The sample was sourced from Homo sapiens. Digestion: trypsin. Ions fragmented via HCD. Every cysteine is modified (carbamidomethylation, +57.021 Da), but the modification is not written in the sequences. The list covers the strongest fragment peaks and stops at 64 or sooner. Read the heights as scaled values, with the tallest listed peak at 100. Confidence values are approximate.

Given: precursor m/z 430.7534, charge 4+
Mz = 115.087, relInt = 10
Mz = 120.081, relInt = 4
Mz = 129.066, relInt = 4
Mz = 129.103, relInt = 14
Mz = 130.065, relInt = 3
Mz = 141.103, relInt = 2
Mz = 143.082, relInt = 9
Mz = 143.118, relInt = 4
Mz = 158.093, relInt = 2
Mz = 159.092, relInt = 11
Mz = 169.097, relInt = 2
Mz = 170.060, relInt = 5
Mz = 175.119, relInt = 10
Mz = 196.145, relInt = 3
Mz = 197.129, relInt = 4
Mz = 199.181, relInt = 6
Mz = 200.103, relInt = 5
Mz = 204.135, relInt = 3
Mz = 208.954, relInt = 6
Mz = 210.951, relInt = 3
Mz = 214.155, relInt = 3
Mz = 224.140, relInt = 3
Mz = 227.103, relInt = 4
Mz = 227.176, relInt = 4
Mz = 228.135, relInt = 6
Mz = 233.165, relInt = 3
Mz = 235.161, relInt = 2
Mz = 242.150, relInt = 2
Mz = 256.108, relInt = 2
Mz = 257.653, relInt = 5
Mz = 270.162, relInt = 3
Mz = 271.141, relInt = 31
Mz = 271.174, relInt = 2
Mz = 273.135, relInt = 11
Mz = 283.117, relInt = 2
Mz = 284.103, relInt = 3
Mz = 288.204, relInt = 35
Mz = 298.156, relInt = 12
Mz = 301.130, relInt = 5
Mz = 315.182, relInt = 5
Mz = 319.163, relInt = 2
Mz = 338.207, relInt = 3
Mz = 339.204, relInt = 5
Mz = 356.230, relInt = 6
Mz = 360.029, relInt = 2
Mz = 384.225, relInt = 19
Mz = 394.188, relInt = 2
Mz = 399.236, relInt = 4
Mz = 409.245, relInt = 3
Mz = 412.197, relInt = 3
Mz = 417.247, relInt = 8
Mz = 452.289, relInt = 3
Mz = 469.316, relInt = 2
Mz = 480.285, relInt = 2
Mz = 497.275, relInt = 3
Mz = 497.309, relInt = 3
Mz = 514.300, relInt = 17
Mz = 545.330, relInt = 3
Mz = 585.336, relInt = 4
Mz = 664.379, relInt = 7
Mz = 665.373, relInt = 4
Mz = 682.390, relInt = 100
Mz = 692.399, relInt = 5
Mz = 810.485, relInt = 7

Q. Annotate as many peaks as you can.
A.
175.119,y1
288.204,y2
417.247,y3
514.300,y4
257.653,y4 2+
585.336,y5
682.390,y6
810.485,y7
143.082,b2
271.141,b3
384.225,b4
497.309,b5
158.093,y1-NH3
271.174,y2-NH3
399.236,y3-H2O
497.275,y4-NH3
664.379,y6-H2O
480.285,b5-NH3
115.087,a2
356.230,a4
469.316,a5
141.103,int PA-CO
169.097,int PA
199.181,int II-CO
200.103,int AQ
214.155,int QI-CO
227.103,int PE
227.176,int II
228.135,int LN
242.150,int QI
273.135,int NW-CO
301.130,int NW
315.182,int WK
159.092,imm. W

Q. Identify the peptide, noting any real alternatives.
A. AAQIILNWKPAPEIR (prob. 99%)

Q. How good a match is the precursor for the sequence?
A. Calculation gives m/z 430.7531, hence an error of +0.8 ppm.

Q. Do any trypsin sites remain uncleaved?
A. No missed cleavages.